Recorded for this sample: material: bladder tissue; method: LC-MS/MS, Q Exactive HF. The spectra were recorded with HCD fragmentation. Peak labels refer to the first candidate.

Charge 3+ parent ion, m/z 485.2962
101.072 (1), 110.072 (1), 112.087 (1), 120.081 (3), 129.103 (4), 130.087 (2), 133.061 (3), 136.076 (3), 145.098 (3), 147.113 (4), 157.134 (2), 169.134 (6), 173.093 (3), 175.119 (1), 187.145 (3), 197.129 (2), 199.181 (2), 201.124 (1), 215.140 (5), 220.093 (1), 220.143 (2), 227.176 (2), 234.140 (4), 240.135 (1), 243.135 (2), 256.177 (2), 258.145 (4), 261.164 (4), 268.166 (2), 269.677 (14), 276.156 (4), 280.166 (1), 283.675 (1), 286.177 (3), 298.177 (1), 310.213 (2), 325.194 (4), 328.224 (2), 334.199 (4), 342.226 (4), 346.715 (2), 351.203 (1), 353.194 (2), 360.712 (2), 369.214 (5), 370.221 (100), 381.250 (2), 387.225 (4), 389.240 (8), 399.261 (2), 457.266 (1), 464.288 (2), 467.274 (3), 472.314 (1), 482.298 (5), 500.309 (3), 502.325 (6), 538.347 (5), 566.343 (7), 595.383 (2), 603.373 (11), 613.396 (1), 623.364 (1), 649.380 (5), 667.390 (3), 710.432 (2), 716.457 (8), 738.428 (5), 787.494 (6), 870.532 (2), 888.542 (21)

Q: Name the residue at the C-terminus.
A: Lysine (K).

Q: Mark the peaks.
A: 147.113 is y1 +K, 276.156 is y2 +E, 389.240 is y3 +L, 502.325 is y4 +L, 603.373 is y5 +T, 716.457 is y6 +L, 787.494 is y7 +A, 888.542 is y8 +T, 256.177 is b2 +RV, 370.221 is b3 +N, 467.274 is b4 +P, 234.140 is b4^2, 566.343 is b5 +V, 283.675 is b5^2, 667.390 is b6 +T, 334.199 is b6^2, 738.428 is b7 +A, 129.103 is y1-18, 130.087 is y1-17, 258.145 is y2-18, 870.532 is y8-18, 353.194 is b3-17, 325.194 is b6-18^2, 360.712 is b7-18^2, 342.226 is a3, 538.347 is a5, 710.432 is a7, 145.098 is int(TA-28), 169.134 is int(PV-28), 173.093 is int(TA), 187.145 is int(LT-28), 197.129 is int(PV), 199.181 is int(LL-28), 201.124 is int(VT), 215.140 is int(LT), 227.176 is int(LL), 243.135 is int(LE), 268.166 is int(TAL-18), 280.166 is int(PVT-18), 286.177 is int(TAL), 298.177 is int(PVT), 310.213 is int(LTL-18), 328.224 is int(LTL), 369.214 is int(PVTA), 387.225 is int(TALT), 399.261 is int(ALTL), 457.266 is int(TLLE), 482.298 is int(PVTAL), 112.087 is immonium R-17

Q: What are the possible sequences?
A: RVNPVTALTLLEK
Assignment confidence: almost certain